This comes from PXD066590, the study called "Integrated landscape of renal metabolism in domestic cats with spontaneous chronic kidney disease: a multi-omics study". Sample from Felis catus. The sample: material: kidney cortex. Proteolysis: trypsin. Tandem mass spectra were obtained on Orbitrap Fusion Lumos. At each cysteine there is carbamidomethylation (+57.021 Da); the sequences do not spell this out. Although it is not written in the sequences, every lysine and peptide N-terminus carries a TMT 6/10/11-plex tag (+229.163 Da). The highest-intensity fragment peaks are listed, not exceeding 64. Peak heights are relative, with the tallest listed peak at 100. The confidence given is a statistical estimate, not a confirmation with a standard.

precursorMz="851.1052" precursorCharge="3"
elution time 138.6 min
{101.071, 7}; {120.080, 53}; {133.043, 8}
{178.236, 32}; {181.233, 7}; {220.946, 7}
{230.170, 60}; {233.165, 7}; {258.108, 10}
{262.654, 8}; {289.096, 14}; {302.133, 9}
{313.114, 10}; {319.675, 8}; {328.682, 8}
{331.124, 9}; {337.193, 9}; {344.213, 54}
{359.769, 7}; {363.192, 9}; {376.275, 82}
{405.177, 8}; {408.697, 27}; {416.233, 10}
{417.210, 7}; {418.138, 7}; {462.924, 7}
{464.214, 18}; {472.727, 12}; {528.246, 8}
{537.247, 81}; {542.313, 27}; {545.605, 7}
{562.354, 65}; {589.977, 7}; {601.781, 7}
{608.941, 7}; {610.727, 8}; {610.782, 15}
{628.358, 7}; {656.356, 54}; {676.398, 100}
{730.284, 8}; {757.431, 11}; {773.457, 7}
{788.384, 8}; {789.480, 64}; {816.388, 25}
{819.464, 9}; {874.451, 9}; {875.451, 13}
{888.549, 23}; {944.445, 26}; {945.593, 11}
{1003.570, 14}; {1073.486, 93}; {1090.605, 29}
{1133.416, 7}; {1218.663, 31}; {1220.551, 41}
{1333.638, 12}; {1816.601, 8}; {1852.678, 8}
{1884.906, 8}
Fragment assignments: 376.275 -> y1+; 562.354 -> y2+; 676.398 -> y3+; 789.480 -> y4+; 888.549 -> y5+; 1003.570 -> y6+; 1090.605 -> y7+; 1218.663 -> y9+; 344.213 -> b1+; 542.313 -> b3+; 656.356 -> b4+; 816.388 -> b5+; 944.445 -> b6+; 1073.486 -> b7+; 1220.551 -> b8+; 1333.638 -> b9+; 628.358 -> a4+; 258.108 -> int(QE); 289.096 -> int(CQ); 302.133 -> int(SDV); 331.124 -> int(GASD); 405.177 -> int(QEF); 418.138 -> int(CQE); 730.284 -> int(PTNCQE); 101.071 -> imm. Q; 120.080 -> imm. F; 133.043 -> imm. C(cam); 230.170 -> tag ion
Proposed sequence: NPTNCQEFLGASDVINWK
Posterior probability: 0.99
Close rivals: none close
Theoretical neutral mass: 2550.2943 Da
Precursor mass error: -0.2 ppm
Bonds covered: 15 of 17
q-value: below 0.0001
Organism: Felis catus
Precursor neutral mass: 2550.294 Da
Order taken from the database: P2-T3, G10-A11